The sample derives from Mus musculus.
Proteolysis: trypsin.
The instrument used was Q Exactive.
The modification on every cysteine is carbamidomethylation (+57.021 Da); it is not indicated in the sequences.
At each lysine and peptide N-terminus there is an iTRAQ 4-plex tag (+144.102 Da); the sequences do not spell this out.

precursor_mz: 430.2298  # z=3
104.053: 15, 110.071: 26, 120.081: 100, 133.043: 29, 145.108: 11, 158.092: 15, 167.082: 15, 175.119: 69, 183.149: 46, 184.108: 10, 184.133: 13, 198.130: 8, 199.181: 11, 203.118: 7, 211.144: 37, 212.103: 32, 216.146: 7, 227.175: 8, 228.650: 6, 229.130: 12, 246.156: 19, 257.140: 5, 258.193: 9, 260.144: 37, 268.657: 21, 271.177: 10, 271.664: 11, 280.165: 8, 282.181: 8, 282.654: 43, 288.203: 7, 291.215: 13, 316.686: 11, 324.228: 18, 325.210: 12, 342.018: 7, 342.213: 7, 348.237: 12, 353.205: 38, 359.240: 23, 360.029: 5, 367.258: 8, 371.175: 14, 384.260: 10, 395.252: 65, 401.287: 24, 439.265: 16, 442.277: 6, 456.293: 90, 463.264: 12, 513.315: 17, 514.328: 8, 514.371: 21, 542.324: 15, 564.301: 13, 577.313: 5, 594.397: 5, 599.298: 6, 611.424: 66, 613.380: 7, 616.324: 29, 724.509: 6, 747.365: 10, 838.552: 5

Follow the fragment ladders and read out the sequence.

From precursor m/z 430.2298 and charge 3+, the neutral mass comes to 1287.668 Da.

Starting from water plus a proton (19.018), the y series reads from the C-terminus:
y1 175.119: +156.101 = R
y2 246.156: +71.037 = A
y3 359.240: +113.084 = L/I
y4 456.293: +97.053 = P
y5 616.324: +160.031 = C(+57.02)
y6 747.365: +131.041 = M
Interval from the last y ion to the full peptide (MH+): 541.31 = an open gap

b ladder, read from the N-terminal end, beginning with a proton (1.007):
b1 258.193: +257.186 = L/I with the terminal +144.10
b2 395.252: +137.059 = H
b3 542.324: +147.072 = F

Matched peptide: IHFMCPLAR. Calculated mass: 1287.670 Da. These steps cannot tell L from I.

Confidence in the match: 0.99
Labelled peaks: Imm-F (120.081) | y4 (456.293) | y1 (175.119) | b2 (395.252) | int. PL-CO (183.149) | int. PL (211.144) | y5 (616.324) | Imm-C(cam) (133.043) | Imm-H (110.071) | y3 (359.240) | y2 (246.156) | y4-NH3 (439.265) | y1-NH3 (158.092) | b3 (542.324) | Imm-M (104.053) | int. CPL (371.175) | y2-NH3 (229.130) | intact tag (145.108) | b3 2+ (271.664) | y6 (747.365) | b1 (258.193) | int. PLA (282.181) | b2 2+ (198.130) | a2 (367.258) | a3 (514.328) | y3-NH3 (342.213) | y5-NH3 (599.298) | y4 2+ (228.650)